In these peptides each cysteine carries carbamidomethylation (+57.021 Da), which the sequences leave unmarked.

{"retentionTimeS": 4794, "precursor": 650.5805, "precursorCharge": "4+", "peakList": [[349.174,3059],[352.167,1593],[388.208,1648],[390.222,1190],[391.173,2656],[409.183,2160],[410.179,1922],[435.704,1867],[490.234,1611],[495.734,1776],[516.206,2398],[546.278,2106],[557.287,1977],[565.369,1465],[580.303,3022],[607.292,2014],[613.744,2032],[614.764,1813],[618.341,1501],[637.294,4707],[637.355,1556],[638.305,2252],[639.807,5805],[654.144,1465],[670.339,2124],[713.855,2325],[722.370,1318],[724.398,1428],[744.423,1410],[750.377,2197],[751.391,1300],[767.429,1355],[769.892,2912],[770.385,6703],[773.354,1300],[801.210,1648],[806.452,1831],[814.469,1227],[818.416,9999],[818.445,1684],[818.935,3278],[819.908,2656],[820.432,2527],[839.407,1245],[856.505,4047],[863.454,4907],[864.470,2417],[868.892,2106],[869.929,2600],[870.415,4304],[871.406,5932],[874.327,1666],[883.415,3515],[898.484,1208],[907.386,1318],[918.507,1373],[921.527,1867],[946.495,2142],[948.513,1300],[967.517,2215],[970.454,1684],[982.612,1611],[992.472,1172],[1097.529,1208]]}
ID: DHVGVEILTPLFGTLHPGFYGSSR
Confidence: probable
Alternatives: none in contention
Calculated monoisotopic mass: 2598.3231 Da | Intensity explained: 33% | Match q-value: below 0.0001 | Protein match: Histo-blood group ABO system transferase (ABO, P16442) | Protein's organism: Homo sapiens | Neutral mass: 2598.293 Da | Stretches of unproven order: D1-V3, V5-E6, L11-F12, G13-H16, G18-R24
Fragment annotation: 818.416 (y15^2); 639.807 (y12^2); 863.454 (b8); 637.294 (b6); 870.415 (y8); 769.892 (y14^2); 391.173 (b4-H2O); 750.377 (b7); 409.183 (b4); 946.495 (b9-H2O); 435.704 (y8^2); 495.734 (y9-NH3^2); 490.234 (b5-H2O); 352.167 (b3); 773.354 (y7)

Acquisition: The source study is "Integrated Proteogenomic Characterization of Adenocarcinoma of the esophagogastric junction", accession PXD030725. organism=Homo sapiens. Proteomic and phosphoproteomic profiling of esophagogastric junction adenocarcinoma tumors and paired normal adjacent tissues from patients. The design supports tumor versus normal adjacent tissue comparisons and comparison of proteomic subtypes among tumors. Recorded for this sample: material: esophagogastric junction tissue. Digest: trypsin. The mass spectrometer was autoflex.